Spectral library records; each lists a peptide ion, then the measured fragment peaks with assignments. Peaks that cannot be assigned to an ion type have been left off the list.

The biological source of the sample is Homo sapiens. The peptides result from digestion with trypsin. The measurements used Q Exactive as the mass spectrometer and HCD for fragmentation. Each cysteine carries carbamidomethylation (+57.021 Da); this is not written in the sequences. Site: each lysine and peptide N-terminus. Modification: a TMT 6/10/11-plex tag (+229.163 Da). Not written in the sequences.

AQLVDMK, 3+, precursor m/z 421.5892
215.103/1(int. VD)  230.170/19(intact tag)  273.212/6(a1)
301.207/26(b1)  376.275/33(y1)  401.271/14(a2)
429.265/100(b2)  507.316/28(y2)  514.355/20(a3)
525.322/2(b3-NH3)  542.350/38(b3)  604.331/3(y3-H2O)
622.343/31(y3)  641.419/2(b4)  721.409/2(y4)
756.442/4(b5)
Confidence: 0.99

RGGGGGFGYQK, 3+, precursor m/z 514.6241
120.081/53(Imm-F)  136.076/81(Imm-Y)  230.170/80(intact tag)
244.158/15(y2-NH3²⁺)  327.680/4(b6-NH3²⁺)  336.193/12(b6²⁺)
376.276/100(y1)  386.270/4(b1)  409.727/11(b7²⁺)
438.238/46(b8²⁺)  486.324/8(y2-H2O)  487.308/41(y2-NH3)
504.335/64(y2)  508.949/4(prec-NH3³⁺)  540.308/4(b4-NH3)
597.335/25(b5-NH3)  643.384/13(a6)  654.352/46(b6-NH3)
667.398/19(y3)  671.380/22(b6)  724.420/26(y4)
790.453/30(a7)  801.416/9(b7-NH3)  818.447/15(b7)
847.473/16(a8)  858.442/20(b8-NH3)  875.470/30(b8)
1010.535/22(a9)  1021.505/3(b9-NH3)  1038.531/9(b9)
Confidence: 0.99

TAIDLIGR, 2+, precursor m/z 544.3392
158.092/12(y1-NH3)  175.119/38(y1)  215.114/14(y2-NH3)
230.170/100(intact tag)  300.155/3(int. AID)  303.223/7(a1)
328.198/5(y3-NH3)  331.218/15(b1)  370.229/5(y7-H2O²⁺)
374.261/7(a2)  402.255/18(b2)  458.309/59(y4)
515.340/8(b3)  630.366/83(b4)  743.451/28(b5)
757.456/12(y7)
Confidence: 0.99